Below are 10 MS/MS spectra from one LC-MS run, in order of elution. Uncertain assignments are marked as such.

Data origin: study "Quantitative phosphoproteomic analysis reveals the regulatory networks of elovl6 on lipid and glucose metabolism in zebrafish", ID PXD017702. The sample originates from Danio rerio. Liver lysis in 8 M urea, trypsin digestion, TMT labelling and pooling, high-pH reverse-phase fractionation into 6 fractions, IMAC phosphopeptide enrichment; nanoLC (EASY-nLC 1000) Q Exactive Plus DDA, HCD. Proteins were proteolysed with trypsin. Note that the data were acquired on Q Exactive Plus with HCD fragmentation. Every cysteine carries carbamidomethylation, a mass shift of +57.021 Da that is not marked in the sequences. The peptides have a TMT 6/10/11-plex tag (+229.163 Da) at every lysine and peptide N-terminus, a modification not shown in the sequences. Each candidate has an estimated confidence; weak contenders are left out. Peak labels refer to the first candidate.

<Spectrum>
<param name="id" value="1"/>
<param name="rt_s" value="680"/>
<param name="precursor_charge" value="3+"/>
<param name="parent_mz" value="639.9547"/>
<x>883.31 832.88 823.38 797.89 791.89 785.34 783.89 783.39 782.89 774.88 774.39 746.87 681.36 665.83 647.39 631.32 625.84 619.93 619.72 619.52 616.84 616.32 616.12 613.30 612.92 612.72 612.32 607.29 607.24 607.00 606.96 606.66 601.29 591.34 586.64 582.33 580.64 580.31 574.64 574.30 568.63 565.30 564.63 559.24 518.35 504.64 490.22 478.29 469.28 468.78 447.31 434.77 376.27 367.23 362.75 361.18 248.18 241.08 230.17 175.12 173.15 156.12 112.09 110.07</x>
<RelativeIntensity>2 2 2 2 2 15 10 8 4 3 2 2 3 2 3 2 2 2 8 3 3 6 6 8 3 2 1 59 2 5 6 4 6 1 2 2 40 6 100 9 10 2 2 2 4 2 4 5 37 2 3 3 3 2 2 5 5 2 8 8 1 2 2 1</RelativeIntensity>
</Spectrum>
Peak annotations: 175.12 (y1 +R), 361.18 (y3 +GE), 490.22 (y4 +E), 883.31 (y7 +PES[Phospho]), 367.23 (b1 +H), 362.75 (b2^2 +K), 434.77 (b4^2 +SG), 631.32 (b7^2 +S[Phospho]PE), 559.24 (y5-H3PO4), 785.34 (y7-H3PO4), 469.28 (b5-H3PO4^2), 582.33 (b7-H3PO4^2), 665.83 (b8-H3PO4^2), 823.38 (b11-H3PO4^2), 607.29 (p-H3PO4^3), 110.07 (immonium H), 112.09 (immonium R-NH3), 230.17 (whole tag)
First choice: HKSGS[Phospho]PES[Phospho]EGER, confident, 98%
Molecular formula: C67[13C]8H124N20[15N]2O32P2; Matched intensity: 34%; Bonds covered: 8 of 11; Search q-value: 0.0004; Neutral mass: 1916.842 Da

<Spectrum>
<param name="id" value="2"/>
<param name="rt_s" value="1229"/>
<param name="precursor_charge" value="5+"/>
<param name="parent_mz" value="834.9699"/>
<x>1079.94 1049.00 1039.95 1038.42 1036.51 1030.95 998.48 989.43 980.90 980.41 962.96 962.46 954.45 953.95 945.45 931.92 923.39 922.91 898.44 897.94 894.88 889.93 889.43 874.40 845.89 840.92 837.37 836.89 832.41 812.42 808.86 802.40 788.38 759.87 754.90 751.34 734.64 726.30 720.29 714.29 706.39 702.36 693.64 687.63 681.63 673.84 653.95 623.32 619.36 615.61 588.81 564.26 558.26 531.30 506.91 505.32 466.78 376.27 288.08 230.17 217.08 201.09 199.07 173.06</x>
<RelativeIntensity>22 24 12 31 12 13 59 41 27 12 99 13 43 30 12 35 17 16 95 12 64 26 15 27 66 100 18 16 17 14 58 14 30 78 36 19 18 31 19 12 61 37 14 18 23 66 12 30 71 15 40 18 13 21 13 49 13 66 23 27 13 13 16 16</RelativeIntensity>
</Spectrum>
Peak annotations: 376.27 (y1 +K), 505.32 (y2 +E), 619.36 (y3 +N), 706.39 (y4 +S), 1036.51 (y7 +DNT), 754.90 (y9^2 +KD), 812.42 (y10^2 +D), 840.92 (y11^2 +G), 897.94 (y12^2 +N), 466.78 (b4^2), 531.30 (b5^2 +E), 588.81 (b6^2 +D), 751.34 (b9^2 +S[Phospho]TG), 808.86 (b10^2 +D), 837.37 (b11^2 +G), 894.88 (b12^2 +D), 923.39 (b13^2 +G), 980.90 (b14^2 +D), 1038.42 (b15^2 +D), 832.41 (y11-NH3^2), 889.43 (y12-NH3^2), 953.95 (y13-NH3^2), 623.32 (b7-H3PO4^2), 673.84 (b8-H3PO4^2), 702.36 (b9-H3PO4^2), 759.87 (b10-H3PO4^2), 788.38 (b11-H3PO4^2), 845.89 (b12-H3PO4^2), 874.40 (b13-H3PO4^2), 931.92 (b14-H3PO4^2), 989.43 (b15-H3PO4^2), 1039.95 (b16-H3PO4^2), 1079.94 (b16-H2O^2), 173.06 (internal-GD), 199.07 (internal-SE-H2O), 201.09 (internal-AE), 217.08 (internal-SE), 288.08 (internal-DGD), 230.17 (whole tag), 889.93 (y12-NH3^2 M+1), 954.45 (y13-NH3^2 M+1)
First choice: KSEEEDS[Phospho]TGDGDGDDTAENGDKDDNTSNEK, fairly confident, 85%; or KSEEEDST[Phospho]GDGDGDDTAENGDKDDNTSNEK, doubtful, 5%
Too few site-determining ions to place the modification firmly.
Molecular formula: C151[13C]16H265N40[15N]4O77P; Matched intensity: 71%; Bonds covered: 19 of 29; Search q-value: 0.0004; Neutral mass: 4169.813 Da

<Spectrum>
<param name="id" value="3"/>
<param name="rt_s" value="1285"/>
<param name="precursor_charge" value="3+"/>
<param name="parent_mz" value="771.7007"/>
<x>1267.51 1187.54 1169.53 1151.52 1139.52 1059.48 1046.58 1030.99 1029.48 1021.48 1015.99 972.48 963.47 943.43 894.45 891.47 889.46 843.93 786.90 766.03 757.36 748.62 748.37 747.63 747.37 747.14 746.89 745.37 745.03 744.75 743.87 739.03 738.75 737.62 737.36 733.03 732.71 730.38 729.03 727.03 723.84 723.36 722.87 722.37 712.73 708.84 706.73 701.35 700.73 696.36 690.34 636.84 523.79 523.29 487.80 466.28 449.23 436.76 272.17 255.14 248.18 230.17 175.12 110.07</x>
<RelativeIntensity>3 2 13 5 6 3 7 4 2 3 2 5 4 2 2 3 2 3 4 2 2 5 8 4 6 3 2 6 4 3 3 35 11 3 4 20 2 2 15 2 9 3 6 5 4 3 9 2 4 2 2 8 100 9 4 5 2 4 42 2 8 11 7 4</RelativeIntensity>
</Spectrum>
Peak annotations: 175.12 (y1 +R), 272.17 (y2 +P), 1267.51 (y10), 466.28 (b4^2), 1046.58 (b5 +D), 523.79 (b5^2), 636.84 (b7^2 +PE), 786.90 (b9^2 +WN), 843.93 (b10^2 +N), 894.45 (b11^2 +T), 255.14 (y2-NH3), 757.36 (y7-H3PO4), 943.43 (y8-H3PO4), 1169.53 (y10-H3PO4), 972.48 (b13-H3PO4^2), 766.03 (p-NH3^3), 230.17 (whole tag)
First choice: QKSEDPEWNNTSS[Phospho]PR, fairly confident, 95%
Molecular formula: C89[13C]8H152N25[15N]2O36P; Matched intensity: 47%; Bonds covered: 8 of 14; Neutral mass: 2312.080 Da

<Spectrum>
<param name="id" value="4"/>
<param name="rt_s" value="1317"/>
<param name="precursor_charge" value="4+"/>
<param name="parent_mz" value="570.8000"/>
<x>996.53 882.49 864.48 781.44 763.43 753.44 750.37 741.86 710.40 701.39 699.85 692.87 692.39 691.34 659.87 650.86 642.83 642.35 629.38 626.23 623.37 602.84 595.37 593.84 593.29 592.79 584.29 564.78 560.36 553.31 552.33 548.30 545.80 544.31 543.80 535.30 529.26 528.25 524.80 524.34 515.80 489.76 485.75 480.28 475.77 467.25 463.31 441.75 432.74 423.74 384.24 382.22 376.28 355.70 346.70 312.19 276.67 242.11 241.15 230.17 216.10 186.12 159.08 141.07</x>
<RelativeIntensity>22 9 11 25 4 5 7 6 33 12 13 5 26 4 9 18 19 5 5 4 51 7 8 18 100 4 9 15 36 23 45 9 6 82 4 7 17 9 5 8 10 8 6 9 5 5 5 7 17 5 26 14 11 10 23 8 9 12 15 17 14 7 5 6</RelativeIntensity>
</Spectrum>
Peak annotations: 376.28 (y1 +K), 463.31 (y2 +S), 560.36 (y3 +P), 485.75 (y6^2 +SRS[Phospho]), 529.26 (y7^2 +S), 564.78 (y8^2 +A), 593.29 (y9^2 +G), 642.83 (y10^2 +V), 699.85 (y11^2 +N), 750.37 (y12^2 +T), 384.24 (b2 +PG), 552.33 (b4 +PA), 623.37 (b5 +A), 710.40 (b6 +S), 781.44 (b7 +A), 882.49 (b8 +T), 996.53 (b9 +N), 629.38 (y4-H3PO4), 480.28 (y7-H3PO4^2), 515.80 (y8-H3PO4^2), 544.31 (y9-H3PO4^2), 584.29 (y9-H2O^2), 593.84 (y10-H3PO4^2), 650.86 (y11-H3PO4^2), 691.34 (y11-NH3^2), 701.39 (y12-H3PO4^2), 741.86 (y12-NH3^2), 692.39 (b6-H2O), 763.43 (b7-H2O), 864.48 (b8-H2O), 524.34 (a4), 595.37 (a5), 753.44 (a7), 141.07 (internal-AS-H2O), 159.08 (internal-AS), 216.10 (internal-TN), 230.17 (whole tag)
First choice: PGPAASATNVGASSRS[Phospho]PSK, fairly confident, 85%; or PGPAASATNVGASS[Phospho]RSPSK, doubtful, 10%
Too few site-determining ions to place the modification firmly.
Molecular formula: C87[13C]8H161N26[15N]2O34P; Matched intensity: 75%; Bonds covered: 14 of 18; Neutral mass: 2279.171 Da

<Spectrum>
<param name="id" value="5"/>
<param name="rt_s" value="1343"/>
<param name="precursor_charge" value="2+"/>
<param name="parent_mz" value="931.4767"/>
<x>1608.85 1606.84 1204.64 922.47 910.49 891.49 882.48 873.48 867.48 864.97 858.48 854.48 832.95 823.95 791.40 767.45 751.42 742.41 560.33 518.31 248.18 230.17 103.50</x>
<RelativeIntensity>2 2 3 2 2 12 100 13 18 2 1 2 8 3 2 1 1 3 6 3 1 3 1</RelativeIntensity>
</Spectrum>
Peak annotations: 767.45 (y4), 854.48 (y5 +S), 560.33 (b3 +SSR), 791.40 (b10^2), 1204.64 (y9-H3PO4), 910.49 (b7-H3PO4), 742.41 (b10-H3PO4^2), 823.95 (b11-H3PO4^2), 882.48 (p-H3PO4^2), 922.47 (p-H2O^2), 230.17 (whole tag)
First choice: SSRPPSS[Phospho]SKEYV, tentative, 45%; or SSRPPS[Phospho]SSKEYV, tentative, 40%
Too few site-determining ions to place the modification firmly.
Neutral mass: 1860.939 Da

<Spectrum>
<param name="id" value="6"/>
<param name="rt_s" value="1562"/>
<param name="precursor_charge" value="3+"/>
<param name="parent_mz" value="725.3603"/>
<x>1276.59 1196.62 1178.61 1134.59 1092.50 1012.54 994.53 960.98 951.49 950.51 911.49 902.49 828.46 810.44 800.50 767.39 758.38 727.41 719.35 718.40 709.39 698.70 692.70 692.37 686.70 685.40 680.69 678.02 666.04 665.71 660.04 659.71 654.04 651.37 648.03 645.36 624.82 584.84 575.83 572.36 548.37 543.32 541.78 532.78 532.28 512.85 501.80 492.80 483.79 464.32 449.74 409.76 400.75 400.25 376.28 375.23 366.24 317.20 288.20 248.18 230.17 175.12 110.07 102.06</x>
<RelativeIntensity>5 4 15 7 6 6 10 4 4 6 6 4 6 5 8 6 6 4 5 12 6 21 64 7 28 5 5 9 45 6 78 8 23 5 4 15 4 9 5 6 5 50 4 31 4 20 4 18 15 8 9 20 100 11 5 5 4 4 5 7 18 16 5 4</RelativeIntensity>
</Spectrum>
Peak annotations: 175.12 (y1 +R), 288.20 (y2 +L), 375.23 (y3 +S), 543.32 (y5 +PA), 828.46 (y8 +PTS), 1092.50 (y10 +PS[Phospho]), 1276.59 (y12 +PS), 317.20 (b1 +S), 366.24 (b3^2 +GK), 449.74 (b4^2 +S[Phospho]), 541.78 (b6^2 +PS), 810.44 (y8-H2O), 994.53 (y10-H3PO4), 1178.61 (y12-H3PO4), 800.50 (b4-H3PO4), 400.75 (b4-H3PO4^2), 492.80 (b6-H3PO4^2), 532.78 (b6-H2O^2), 624.82 (b8-H3PO4^2), 767.39 (b11-H3PO4^2), 951.49 (b15-H3PO4^2), 692.70 (p-H3PO4^3), 719.35 (p-H2O^3), 230.17 (whole tag)
First choice: SGKS[Phospho]PSPS[Phospho]PTSPASLR, leaning, 70%; or SGKS[Phospho]PSPSPTS[Phospho]PASLR, doubtful, 20%; or SGKS[Phospho]PS[Phospho]PSPTSPASLR, doubtful, 10%
Too few site-determining ions to place the modification firmly.
Neutral mass: 2173.059 Da

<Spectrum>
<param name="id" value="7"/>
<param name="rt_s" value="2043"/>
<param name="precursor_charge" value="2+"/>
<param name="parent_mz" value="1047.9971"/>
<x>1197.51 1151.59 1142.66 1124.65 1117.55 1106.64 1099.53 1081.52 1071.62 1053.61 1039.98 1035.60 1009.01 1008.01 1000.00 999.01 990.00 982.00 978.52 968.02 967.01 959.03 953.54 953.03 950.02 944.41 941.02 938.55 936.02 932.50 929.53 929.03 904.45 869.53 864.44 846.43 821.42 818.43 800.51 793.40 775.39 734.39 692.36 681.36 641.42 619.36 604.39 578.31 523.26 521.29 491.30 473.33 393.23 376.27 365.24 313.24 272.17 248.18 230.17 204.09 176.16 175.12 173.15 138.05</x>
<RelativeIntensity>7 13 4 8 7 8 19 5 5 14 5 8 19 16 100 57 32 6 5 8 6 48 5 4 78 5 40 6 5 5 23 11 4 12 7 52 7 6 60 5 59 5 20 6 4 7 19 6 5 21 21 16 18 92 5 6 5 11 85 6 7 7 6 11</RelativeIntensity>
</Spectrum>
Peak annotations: 376.27 (y1 +K), 491.30 (y2 +D), 604.39 (y3 +L), 800.51 (y5 +PV), 1151.59 (y8 +PSS[Phospho]), 393.23 (b1 +Y), 521.29 (b2 +Q), 578.31 (b3 +G), 692.36 (b4 +N), 944.41 (b6 +T[Phospho]A), 869.53 (y6-H3PO4), 1053.61 (y8-H3PO4), 1124.65 (y9-H3PO4), 775.39 (b5-H3PO4), 846.43 (b6-H3PO4), 1197.51 (b9-H3PO4), 365.24 (a1), 999.01 (p-H3PO4^2), 230.17 (whole tag)
First choice: YQGNT[Phospho]APSS[Phospho]PVLDK, fairly confident, 95%
Molecular formula: C80[13C]8H143N19[15N]2O33P2; Matched intensity: 48%; Bonds covered: 9 of 13; Neutral mass: 2093.980 Da

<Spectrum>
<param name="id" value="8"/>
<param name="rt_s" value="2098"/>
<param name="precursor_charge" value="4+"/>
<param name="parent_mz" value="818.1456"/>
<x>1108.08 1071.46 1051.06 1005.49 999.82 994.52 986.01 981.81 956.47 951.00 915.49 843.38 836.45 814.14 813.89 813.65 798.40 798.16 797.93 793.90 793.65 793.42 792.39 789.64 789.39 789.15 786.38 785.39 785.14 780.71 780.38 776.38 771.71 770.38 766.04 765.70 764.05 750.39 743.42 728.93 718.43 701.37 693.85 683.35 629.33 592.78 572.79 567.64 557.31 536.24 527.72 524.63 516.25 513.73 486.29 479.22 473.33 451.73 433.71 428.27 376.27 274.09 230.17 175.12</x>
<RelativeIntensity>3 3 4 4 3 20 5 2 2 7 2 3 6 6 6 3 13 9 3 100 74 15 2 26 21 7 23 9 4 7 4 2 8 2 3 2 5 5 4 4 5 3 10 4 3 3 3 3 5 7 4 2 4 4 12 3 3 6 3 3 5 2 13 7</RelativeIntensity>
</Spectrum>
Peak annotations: 175.12 (y1 +R), 743.42 (y6), 728.93 (y10^2), 486.29 (y10^3), 524.63 (y11^3 +D), 567.64 (y12^3 +E), 915.49 (y13^2 +E), 951.00 (y14^2 +A), 994.52 (y15^2 +S), 1051.06 (y16^2 +L), 1108.08 (y17^2 +N), 428.27 (b2 +PT), 557.31 (b3 +E), 629.33 (y5-NH3), 986.01 (y15-NH3^2), 683.35 (b5-H3PO4), 843.38 (b6-H3PO4), 1071.46 (b8-H3PO4), 793.65 (p-H3PO4^4), 813.65 (p-H2O^4), 813.89 (p-NH3^4), 230.17 (whole tag), 793.90 (p-H3PO4^4 M+1), 814.14 (p-NH3^4 M+1)
First choice: PTEGS[Phospho]CNNLSAEEDAKREPNLPFR, confident, 99%
Molecular formula: C129[13C]8H220N37[15N]2O49PS; Matched intensity: 54%; Bonds covered: 12 of 23; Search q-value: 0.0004; Neutral mass: 3268.553 Da

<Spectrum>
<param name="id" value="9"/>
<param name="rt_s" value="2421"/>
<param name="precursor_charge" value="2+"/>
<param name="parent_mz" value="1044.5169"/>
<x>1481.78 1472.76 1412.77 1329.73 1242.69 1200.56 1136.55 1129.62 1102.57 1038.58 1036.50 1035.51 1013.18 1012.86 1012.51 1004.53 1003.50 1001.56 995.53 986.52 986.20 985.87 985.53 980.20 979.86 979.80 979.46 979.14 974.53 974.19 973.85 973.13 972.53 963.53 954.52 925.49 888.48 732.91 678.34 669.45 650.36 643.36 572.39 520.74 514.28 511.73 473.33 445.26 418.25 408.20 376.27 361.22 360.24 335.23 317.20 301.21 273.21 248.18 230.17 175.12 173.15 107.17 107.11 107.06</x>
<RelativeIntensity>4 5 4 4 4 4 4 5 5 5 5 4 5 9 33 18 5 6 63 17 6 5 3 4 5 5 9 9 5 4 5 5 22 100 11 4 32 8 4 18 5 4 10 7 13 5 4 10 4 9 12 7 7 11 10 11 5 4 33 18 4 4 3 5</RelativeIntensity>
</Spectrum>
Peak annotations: 175.12 (y1 +R), 361.22 (y3 +SV), 678.34 (y6 +STE), 888.48 (y8 +PL), 1001.56 (y9 +I), 1129.62 (y10 +Q), 1242.69 (y11 +L), 1329.73 (y12 +S), 317.20 (b1 +S), 445.26 (b2 +Q), 1200.56 (b8), 1412.77 (y13-CH4SO), 514.28 (b3-H3PO4), 1102.57 (b8-H3PO4), 1136.55 (b8-CH4SO), 995.53 (p-H3PO4^2), 1012.51 (p-CH4SO^2), 1035.51 (p-H2O^2), 230.17 (whole tag)
First choice: SQS[Phospho]M[Oxidation]SLQIPLSTESVR, confident, 98%
Molecular formula: C81[13C]4H148N22[15N]O33PS; Matched intensity: 39%; Bonds covered: 10 of 15; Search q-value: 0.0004; Neutral mass: 2087.019 Da

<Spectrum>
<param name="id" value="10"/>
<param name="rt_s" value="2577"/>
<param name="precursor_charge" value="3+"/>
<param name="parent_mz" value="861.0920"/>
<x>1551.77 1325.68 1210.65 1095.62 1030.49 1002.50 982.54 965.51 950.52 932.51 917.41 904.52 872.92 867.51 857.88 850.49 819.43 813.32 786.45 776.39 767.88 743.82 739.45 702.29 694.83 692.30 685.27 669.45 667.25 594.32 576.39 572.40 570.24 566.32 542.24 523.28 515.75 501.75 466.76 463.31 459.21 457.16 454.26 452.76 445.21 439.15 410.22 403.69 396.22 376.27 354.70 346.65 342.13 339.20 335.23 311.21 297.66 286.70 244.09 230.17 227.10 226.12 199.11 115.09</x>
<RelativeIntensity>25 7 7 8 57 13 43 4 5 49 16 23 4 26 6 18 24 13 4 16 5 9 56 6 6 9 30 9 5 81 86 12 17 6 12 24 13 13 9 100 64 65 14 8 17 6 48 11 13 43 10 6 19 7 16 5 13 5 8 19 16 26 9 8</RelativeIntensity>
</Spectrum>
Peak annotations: 376.27 (y1 +K), 463.31 (y2 +S), 576.39 (y3 +L), 739.45 (y4 +Y), 867.51 (y5 +Q), 982.54 (y6 +D), 1095.62 (y7 +I), 1210.65 (y8 +D), 1325.68 (y9 +D), 1551.77 (y11 +PE), 776.39 (y11^2), 454.26 (b2 +SH), 692.30 (b4 +S[Phospho]A), 346.65 (b4^2), 917.41 (b6 +PQ), 459.21 (b6^2), 1030.49 (b7 +I), 515.75 (b7^2), 743.82 (b11^2), 857.88 (b13^2 +ID), 850.49 (y5-NH3), 965.51 (y6-NH3), 767.88 (y11-NH3^2), 523.28 (b3-H3PO4), 594.32 (b4-H3PO4), 297.66 (b4-H3PO4^2), 819.43 (b6-H3PO4), 410.22 (b6-H3PO4^2), 932.51 (b7-H3PO4), 466.76 (b7-H3PO4^2), 694.83 (b11-H3PO4^2), 872.92 (b14-H3PO4^2), 1002.50 (a7), 199.11 (internal-PE-CO), 226.12 (internal-PQ), 227.10 (internal-PE), 244.09 (internal-DQ), 339.20 (internal-PQI), 342.13 (internal-PED), 457.16 (internal-PEDD), 570.24 (internal-PEDDI), 685.27 (internal-PEDDID), 230.17 (whole tag)
First choice: SHS[Phospho]APQIPEDDIDQYLSK, fairly confident, 95%
Molecular formula: C104[13C]8H176N25[15N]2O40P; Matched intensity: 84%; Bonds covered: 13 of 17; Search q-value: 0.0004; Neutral mass: 2580.254 Da